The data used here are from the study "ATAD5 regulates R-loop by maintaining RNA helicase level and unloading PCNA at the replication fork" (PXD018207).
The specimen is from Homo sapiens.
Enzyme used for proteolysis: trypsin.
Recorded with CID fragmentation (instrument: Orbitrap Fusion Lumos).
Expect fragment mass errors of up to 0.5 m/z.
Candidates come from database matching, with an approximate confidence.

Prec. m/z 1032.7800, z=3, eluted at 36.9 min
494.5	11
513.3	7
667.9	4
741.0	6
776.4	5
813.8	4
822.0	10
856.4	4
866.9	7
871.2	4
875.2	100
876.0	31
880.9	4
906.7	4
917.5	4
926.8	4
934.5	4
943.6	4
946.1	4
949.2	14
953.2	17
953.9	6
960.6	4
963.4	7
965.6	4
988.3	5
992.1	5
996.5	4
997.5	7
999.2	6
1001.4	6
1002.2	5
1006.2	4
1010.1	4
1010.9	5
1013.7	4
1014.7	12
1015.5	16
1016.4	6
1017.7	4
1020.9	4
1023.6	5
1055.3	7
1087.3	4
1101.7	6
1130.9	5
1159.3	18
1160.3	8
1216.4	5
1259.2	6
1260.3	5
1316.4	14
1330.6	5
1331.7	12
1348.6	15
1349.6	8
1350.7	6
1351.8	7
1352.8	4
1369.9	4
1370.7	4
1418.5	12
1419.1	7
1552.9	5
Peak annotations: {"875.2": "y16(2+)", "953.2": "y17(2+) +R", "1159.3": "y21(2+)", "1259.2": "y23(2+) +SI", "1316.4": "y24(2+) +N", "988.3": "b9", "1348.6": "b12 +GFR", "1330.6": "b12-H2O", "1331.7": "b12-NH3", "1418.5": "y26(2+) or b26(2+)", "1349.6": "b12 13C"}
Possible sequences:
  TC(cam)GFNSIGC(triox)GFRPGNFSC(cam)VSAC(cam)GPRPSR: tentative, 40%
Measured neutral mass: 3095.318 Da